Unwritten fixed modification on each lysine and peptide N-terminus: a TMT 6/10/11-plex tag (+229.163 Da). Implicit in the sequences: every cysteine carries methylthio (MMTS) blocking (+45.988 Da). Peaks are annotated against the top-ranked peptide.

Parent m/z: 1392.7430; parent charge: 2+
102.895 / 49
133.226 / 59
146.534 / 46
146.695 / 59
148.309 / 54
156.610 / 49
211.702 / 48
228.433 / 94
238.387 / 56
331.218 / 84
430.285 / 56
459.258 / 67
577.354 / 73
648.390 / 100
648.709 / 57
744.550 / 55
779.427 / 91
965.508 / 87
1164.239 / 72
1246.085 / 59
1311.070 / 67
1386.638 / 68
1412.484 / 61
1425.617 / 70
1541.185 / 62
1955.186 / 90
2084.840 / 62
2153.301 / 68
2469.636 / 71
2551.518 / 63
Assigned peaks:
965.508 y9
331.218 b1 +T
430.285 b2 +V
577.354 b3 +F
648.390 b4 +A
779.427 b5 +M
First choice: TVFAMPETAIGLFPDVGGGYFLPR, 0.90
Modified residues: only the fixed ones
Monoisotopic mass: 2783.4559 Da
Error: +5.6 ppm
Backbone bonds with an ion: 6 of 23
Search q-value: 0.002
Taxon: Oryctolagus cuniculus
Precursor neutral mass: 2783.471 Da
Order not fixed by the main ion series: P6-D15, V16-R24

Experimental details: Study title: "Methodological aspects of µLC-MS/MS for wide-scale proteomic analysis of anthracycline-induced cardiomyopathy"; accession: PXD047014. The sample originates from Oryctolagus cuniculus. The proteins underwent trypsin digestion. Peptides were fragmented with HCD and the spectra were recorded on Q Exactive.